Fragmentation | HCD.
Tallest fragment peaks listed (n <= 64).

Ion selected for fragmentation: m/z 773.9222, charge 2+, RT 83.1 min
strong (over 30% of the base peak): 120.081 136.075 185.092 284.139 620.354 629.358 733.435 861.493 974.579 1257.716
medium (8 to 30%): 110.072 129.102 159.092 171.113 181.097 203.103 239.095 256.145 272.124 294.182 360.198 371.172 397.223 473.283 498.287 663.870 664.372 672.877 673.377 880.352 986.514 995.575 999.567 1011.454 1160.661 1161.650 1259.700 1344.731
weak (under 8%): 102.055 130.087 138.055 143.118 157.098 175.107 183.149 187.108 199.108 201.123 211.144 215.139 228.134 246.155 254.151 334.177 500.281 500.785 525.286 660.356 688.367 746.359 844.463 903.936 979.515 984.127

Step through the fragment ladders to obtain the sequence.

Neutral precursor mass: 1545.830 Da, from m/z 773.9222 at charge 2+.

y ladder as read from the C-terminus, with water plus a proton (19.018) as the base:
y2 246.155: +227.137 = a gap that could be A + R, or L/I + N, or Q + V
y3 360.198: +114.043 = N
y4 473.283: +113.085 = L/I
y5 620.354: +147.071 = F
y6 733.435: +113.081 = L/I
y7 861.493: +128.058 = Q
y8 974.579: +113.086 = L/I
y9 1160.661: +186.082 = W
y10 1257.716: +97.055 = P
y11 1344.731: +87.015 = S
The gap from the last y ion to the whole peptide (MH+) is 202.11, which corresponds to a mass that would fit T + T

So far the sequence reads {202.11}SPWLQLFLN{227.137}, with masses in place of the unread parts. Read L as L or I.

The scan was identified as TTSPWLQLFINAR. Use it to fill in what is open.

TT accounts for the 202.11 gap (calc. 202.095).
AR accounts for the 227.137 gap (calc. 227.138).
Peptide mass: 1545.830 Da (calculated).

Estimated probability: 99%
Interpreted peaks: y(7) 861.49, y(10)++ 629.36, y(8) 974.58, y(6) 733.44, imm F 120.08, y(5) 620.35, int PW 284.14, y(10) 1257.72, b(2)-H2O 185.09, b(3)-H2O 272.12, y(11)++ isotope 673.38, y(4) 473.28, imm W 159.09, int PWL 397.22, y(3) 360.20, y(9) 1160.66, int PW-CO 256.15, int SPW 371.17, y(11)++ 672.88, y(11) 1344.73, b(2) 203.10, y(11)-H2O++ 663.87, int PWLQ 525.29, a(2) 175.11, y(2) 246.16, int IN 228.13, y(7)-NH3 844.46